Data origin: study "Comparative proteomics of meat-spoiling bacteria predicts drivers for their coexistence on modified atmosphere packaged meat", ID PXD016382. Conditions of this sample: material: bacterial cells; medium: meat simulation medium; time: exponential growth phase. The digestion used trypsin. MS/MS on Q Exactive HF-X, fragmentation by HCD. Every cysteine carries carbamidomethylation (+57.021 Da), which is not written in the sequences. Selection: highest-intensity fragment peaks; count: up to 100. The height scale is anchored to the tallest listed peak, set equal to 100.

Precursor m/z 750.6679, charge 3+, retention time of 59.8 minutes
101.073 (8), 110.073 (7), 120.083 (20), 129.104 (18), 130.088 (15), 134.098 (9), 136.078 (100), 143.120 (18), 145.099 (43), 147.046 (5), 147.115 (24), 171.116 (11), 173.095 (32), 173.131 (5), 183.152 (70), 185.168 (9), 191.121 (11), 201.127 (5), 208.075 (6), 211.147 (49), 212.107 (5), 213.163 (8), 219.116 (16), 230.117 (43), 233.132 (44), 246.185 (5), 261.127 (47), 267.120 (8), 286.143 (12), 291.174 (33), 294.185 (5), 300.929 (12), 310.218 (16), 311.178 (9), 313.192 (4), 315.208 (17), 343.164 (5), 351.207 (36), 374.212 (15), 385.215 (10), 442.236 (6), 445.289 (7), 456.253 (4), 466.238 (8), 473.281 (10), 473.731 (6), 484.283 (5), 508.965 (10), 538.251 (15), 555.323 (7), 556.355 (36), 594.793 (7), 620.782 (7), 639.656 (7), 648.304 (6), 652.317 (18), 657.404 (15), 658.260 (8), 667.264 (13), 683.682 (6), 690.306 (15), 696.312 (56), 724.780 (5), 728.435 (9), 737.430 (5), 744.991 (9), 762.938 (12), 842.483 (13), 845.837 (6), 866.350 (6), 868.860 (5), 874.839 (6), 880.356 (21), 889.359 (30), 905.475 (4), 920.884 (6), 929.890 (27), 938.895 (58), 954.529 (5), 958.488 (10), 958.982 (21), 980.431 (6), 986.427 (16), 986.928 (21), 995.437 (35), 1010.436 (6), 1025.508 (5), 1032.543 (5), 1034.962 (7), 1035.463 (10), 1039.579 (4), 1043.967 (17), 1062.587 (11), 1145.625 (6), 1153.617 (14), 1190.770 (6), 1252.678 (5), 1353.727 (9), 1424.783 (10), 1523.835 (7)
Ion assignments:
* 136.078 = immonium Y
* 183.152 = int. PI-CO
* 938.895 = y16++
* 696.312 = y18+++
* 211.147 = int. PI
* 261.127 = b2
* 233.132 = a2
* 351.207 = y3
* 995.437 = y17++
* 889.359 = y15++
* 929.890 = y16-H2O++
* 147.115 = y1
* 880.356 = y15-H2O++
* 986.928 = y17-NH3++
* 120.083 = immonium F
* 652.317 = y5
* 129.104 = y1-H2O
* 143.120 = int. GL-CO
* 1043.967 = y18++
* 310.218 = int. PIV
* 986.427 = y17-H2O++
* 374.212 = b3
* 130.088 = y1-NH3
* 667.264 = y11++
* 286.143 = int. DGL
* 171.116 = int. GL
* 473.281 = b4
* 1035.463 = y18-H2O++ iso1
* 185.168 = int. IV-CO
* 744.991 = precursor-NH3+++
* 466.238 = y4
* 658.260 = y11-H2O++
* 213.163 = int. IV
* 445.289 = a4
* 1034.962 = y18-H2O++
* 845.837 = y14++
* 1010.436 = y8
* 173.131 = int. SI-CO
* 201.127 = int. SI
* 724.780 = y12++
* 294.185 = y2
Peptide call: YPIVSIEDGLDENDWDGFK and a calcium ion in place of two protons (+37.947 Da), position not fixed by the fragments, 0.90
Taxon: Brochothrix thermosphacta
Neutral mass: 2248.982 Da